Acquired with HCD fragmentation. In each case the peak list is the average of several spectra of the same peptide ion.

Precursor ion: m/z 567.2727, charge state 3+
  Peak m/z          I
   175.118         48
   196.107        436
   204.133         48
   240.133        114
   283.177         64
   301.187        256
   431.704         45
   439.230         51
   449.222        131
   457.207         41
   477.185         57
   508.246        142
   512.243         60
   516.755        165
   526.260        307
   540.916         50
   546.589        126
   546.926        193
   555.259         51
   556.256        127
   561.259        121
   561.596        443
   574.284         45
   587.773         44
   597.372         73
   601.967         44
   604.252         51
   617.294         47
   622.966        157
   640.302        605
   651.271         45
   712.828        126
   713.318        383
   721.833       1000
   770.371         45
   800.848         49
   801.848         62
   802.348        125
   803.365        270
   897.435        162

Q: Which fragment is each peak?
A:
  175.118 y1
  240.133 b2-H2O
  439.230 y3
  449.222 b7++
  457.207 y7-H2O++
  508.246 y4-H2O
  512.243 internal-PREE
  526.260 y4
  561.259 precursor-H2O+++
  561.596 precursor-NH3+++
  587.773 b9++
  640.302 y5
  712.828 y11-H2O++
  713.318 y11-NH3++
  721.833 y11++
  803.365 y6
  897.435 b7

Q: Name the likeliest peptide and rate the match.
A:
  T(fo)KPREEQYNSTYR 90%
  TK(fo)PREEQYNSTYR 5%
Positional isomers that this scan does not fully resolve.

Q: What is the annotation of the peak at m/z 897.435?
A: m/z 897.435 = b7; the first 7 residues (TKPREEQ), charge 1+.